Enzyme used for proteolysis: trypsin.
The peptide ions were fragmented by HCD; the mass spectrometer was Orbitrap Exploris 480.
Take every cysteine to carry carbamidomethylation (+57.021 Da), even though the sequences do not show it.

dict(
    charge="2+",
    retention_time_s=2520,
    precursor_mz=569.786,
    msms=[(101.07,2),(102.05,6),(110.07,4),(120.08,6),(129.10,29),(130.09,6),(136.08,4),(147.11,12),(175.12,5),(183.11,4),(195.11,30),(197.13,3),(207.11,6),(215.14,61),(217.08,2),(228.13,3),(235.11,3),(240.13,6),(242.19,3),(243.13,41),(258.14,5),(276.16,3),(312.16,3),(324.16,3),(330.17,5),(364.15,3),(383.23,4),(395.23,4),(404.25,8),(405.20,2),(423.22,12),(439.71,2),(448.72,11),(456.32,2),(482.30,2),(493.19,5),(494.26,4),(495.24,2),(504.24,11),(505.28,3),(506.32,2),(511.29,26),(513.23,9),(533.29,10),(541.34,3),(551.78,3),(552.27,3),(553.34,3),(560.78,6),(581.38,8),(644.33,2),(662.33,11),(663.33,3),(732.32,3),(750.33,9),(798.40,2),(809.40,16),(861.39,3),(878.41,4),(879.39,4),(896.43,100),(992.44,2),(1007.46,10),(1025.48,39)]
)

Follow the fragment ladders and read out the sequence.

The precursor is at m/z 569.786, its charge is 2+, and its neutral mass is 1137.557 Da.

y ladder, starting at 19.018 for water plus a proton, read from the C-terminus:
y1 147.11: +128.09 = K
y2 276.16: +129.05 = E
y3 404.25: +128.09 = K
y4 533.29: +129.04 = E
y5 662.33: +129.04 = E
y6 809.40: +147.07 = F
y7 896.43: +87.03 = S
y8 1025.48: +129.05 = E
Remaining mass between the last y ion and MH+: 113.08 = L/I

b-ion series, N-terminus onward, starting at 1.007 (a proton):
b2 243.13: +242.12 = maybe E + L/I, or K + N; order not shown
b3 330.17: +87.04 = S

So the match is IESFEEKEK, and its mass works out to 1137.555 Da. Note that the steps do not separate L from I.

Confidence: 99%
Annotated peaks: imm. E at 102.05; imm. F at 120.08; y1-H2O at 129.10; y1-NH3 at 130.09; y1 at 147.11; int. SF-CO at 207.11; a2 at 215.14; int. ES at 217.08; int. SF at 235.11; b2 at 243.13; y2-H2O at 258.14; y2 at 276.16; b3-H2O at 312.16; b3 at 330.17; int. ESF at 364.15; y3 at 404.25; y6(2+) at 405.20; y7(2+) at 448.72; int. ESFE at 493.19; y8-H2O(2+) at 504.24; y4 at 533.29; precursor-H2O(2+) at 560.78; y5-H2O at 644.33; y5 at 662.33; y6 at 809.40; y7 at 896.43; y8-H2O at 1007.46; y8 at 1025.48